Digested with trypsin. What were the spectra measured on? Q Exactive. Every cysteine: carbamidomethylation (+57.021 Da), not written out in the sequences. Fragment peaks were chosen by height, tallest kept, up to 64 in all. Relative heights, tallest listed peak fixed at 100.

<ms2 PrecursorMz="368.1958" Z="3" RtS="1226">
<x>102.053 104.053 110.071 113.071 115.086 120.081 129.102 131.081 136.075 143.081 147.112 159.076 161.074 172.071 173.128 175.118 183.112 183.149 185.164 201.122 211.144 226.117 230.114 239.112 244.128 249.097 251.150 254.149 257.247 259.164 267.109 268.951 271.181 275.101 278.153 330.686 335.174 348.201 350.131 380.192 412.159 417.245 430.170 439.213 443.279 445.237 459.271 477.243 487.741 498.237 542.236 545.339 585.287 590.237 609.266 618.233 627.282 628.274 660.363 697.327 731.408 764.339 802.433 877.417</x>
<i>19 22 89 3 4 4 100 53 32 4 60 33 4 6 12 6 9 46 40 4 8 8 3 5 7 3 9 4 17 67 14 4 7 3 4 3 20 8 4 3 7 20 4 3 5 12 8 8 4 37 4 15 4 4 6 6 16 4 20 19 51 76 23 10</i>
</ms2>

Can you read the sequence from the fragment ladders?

The uncharged mass of the precursor at m/z 368.1958 (3+) is 1101.566 Da.

y ladder from the C-terminus, baseline water + proton = 19.018:
y1 147.112: +128.094 = K
y2 278.153: +131.041 = M
y3 335.174: +57.021 = G
y4 498.237: +163.063 = Y
y5 627.282: +129.045 = E
y6 764.339: +137.057 = H
y7 877.417: +113.078 = L/I
The gap from the last y ion to the whole peptide (MH+) is 225.16, which corresponds to a gap that fits K + P (order open)

Combined: (225.16 Da)LHEYGMK. These steps give only the mass of each gap. L is written for L/I.

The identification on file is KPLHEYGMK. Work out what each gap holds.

225.16 Da is KP, whose residues add up to 225.148.
The peptide's calculated mass is 1101.564 Da.

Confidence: 0.99
Interpreted peaks: {"102.053": "imm E", "104.053": "imm M", "110.071": "imm H", "129.102": "y1-H2O+", "136.075": "imm Y", "147.112": "y1+", "278.153": "y2+", "335.174": "y3+", "348.201": "PLH internal", "350.131": "EYG internal", "380.192": "LHE internal", "412.159": "HEY-H2O internal", "430.170": "HEY internal", "439.213": "y7++", "459.271": "b4-NH3+", "477.243": "PLHE internal", "487.741": "y8++", "498.237": "y4+", "609.266": "y5-H2O+", "627.282": "y5+", "697.327": "PLHEYG internal", "764.339": "y6+", "877.417": "y7+"}
Probable second peptide in the scan: VLSAADKGNVK [z=3] - y4+ 417.245, y5+ 545.339, y6+ 660.363, y7+ 731.408